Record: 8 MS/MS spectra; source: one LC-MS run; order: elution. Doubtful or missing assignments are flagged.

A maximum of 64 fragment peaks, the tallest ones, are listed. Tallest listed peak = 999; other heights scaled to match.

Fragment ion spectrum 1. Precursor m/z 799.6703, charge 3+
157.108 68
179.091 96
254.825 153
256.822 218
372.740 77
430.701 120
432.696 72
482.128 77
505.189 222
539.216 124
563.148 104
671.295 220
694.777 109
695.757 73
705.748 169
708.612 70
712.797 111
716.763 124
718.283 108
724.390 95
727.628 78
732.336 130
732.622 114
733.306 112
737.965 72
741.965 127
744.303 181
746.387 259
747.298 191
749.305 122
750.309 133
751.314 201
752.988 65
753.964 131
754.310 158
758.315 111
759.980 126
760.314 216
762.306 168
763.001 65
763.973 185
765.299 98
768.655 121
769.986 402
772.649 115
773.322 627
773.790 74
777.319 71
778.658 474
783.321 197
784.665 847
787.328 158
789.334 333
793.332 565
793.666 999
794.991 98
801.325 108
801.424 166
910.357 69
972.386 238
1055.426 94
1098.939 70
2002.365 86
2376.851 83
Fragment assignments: -
Proposed sequence: unknown
Precursor neutral mass: 2395.989 Da

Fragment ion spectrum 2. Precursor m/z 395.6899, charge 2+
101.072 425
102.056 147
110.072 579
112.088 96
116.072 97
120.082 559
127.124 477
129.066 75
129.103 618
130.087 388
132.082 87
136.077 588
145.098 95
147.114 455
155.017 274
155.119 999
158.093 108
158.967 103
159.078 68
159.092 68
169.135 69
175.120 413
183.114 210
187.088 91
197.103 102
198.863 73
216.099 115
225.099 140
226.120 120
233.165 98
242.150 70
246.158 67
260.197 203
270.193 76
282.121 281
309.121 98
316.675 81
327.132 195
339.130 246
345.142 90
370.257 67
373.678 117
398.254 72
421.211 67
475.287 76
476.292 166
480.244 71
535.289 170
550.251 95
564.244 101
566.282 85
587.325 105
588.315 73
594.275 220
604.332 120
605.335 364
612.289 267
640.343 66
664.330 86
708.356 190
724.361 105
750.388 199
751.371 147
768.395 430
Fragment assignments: -
Proposed sequence: no confident match
Precursor neutral mass: 789.365 Da

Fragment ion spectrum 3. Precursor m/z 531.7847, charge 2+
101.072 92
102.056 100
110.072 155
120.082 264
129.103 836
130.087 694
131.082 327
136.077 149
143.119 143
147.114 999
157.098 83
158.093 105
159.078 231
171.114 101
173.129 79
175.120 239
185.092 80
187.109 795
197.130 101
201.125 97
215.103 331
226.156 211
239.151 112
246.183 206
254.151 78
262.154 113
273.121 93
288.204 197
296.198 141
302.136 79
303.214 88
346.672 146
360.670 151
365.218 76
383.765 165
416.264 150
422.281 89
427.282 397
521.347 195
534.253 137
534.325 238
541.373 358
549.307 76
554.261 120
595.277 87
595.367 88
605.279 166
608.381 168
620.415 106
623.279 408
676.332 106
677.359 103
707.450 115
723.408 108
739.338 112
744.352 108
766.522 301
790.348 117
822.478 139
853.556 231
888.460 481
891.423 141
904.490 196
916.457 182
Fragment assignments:
y1 175.12
y2 262.15
y8 904.49
b2 159.08
b3 273.12
y1-NH3 158.09
a2 131.08
Proposed sequence: TGNNTISISR, possible, 45%
Precursor neutral mass: 1061.555 Da

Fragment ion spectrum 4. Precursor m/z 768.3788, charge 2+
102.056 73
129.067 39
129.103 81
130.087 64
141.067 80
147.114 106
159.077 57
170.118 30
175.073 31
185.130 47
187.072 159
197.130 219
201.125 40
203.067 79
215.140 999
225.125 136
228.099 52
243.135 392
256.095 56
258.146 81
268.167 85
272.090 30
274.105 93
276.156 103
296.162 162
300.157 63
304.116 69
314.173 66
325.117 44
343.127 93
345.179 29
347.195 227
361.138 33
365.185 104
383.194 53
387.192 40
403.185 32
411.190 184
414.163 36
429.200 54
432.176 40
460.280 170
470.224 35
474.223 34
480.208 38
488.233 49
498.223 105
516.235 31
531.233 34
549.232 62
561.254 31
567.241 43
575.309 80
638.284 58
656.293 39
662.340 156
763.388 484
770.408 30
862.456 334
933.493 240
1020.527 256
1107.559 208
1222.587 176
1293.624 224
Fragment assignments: -
Proposed sequence: no confident match
Precursor neutral mass: 1534.743 Da

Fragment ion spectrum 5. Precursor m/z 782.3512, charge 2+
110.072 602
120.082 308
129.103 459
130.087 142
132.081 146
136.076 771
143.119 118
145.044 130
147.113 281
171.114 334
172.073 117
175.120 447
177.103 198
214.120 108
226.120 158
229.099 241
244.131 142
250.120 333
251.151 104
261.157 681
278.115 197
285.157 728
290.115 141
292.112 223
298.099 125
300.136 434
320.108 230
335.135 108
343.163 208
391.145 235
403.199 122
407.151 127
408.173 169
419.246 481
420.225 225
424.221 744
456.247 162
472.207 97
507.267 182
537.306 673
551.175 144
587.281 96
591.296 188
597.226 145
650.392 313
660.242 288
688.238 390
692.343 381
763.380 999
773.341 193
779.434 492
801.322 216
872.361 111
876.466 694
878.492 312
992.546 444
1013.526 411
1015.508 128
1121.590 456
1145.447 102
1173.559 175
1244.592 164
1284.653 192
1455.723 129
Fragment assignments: -
Proposed sequence: no confident match
Precursor neutral mass: 1562.688 Da

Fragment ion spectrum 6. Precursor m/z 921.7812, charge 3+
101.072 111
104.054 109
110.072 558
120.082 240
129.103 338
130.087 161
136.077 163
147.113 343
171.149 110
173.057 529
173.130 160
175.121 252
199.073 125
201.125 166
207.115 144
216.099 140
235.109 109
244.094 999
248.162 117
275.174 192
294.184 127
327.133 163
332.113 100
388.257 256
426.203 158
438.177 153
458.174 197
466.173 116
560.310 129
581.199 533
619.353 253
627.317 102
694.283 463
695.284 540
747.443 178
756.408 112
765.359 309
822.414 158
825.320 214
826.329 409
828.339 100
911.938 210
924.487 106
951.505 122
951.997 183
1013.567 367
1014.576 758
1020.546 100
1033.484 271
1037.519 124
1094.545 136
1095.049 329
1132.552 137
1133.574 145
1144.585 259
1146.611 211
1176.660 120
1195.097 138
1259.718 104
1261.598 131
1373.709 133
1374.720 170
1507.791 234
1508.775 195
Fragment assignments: -
Proposed sequence: no confident match
Precursor neutral mass: 2762.322 Da

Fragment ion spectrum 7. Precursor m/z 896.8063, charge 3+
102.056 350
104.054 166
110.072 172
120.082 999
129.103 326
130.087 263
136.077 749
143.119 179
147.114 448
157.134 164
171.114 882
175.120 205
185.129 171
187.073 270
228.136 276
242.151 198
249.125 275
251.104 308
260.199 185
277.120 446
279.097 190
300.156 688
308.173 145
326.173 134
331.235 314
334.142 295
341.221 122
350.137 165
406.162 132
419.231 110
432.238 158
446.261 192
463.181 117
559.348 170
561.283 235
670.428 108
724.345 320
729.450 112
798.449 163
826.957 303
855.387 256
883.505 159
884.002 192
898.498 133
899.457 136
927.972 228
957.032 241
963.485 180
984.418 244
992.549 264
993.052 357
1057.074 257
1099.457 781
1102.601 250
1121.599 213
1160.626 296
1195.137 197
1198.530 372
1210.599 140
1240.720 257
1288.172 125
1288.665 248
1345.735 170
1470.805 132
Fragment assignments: -
Proposed sequence: not identified
Precursor neutral mass: 2687.397 Da

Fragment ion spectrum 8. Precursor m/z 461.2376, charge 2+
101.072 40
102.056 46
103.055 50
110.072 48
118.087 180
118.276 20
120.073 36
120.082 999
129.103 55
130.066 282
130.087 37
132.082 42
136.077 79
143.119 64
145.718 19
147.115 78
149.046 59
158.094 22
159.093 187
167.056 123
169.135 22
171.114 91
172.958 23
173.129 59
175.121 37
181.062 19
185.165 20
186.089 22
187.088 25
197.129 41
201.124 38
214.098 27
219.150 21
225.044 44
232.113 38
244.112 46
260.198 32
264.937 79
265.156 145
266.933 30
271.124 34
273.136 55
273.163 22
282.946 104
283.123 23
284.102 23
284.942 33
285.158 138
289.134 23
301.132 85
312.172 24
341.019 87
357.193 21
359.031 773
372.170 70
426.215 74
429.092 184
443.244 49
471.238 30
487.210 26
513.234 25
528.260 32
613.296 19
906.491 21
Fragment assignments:
y1 118.09
y2 265.16
b2 171.11
b3 285.16
b4 471.24
a2 143.12
a4 443.24
internal ANW 372.17
internal NWW 487.21
immonium F 120.08
immonium W 159.09
Proposed sequence: VANWWFV, likely, 70%
Precursor neutral mass: 920.461 Da

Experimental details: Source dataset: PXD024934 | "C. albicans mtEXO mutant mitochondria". The analysed material came from Candida albicans. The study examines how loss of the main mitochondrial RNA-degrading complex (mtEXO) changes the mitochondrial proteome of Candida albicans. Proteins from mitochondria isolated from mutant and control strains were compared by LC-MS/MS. Conditions of this sample: material: isolated mitochondria; extract: FASP trypsin digest. Proteolytic enzyme: trypsin. Instrument = LTQ Orbitrap Elite; fragmentation = HCD.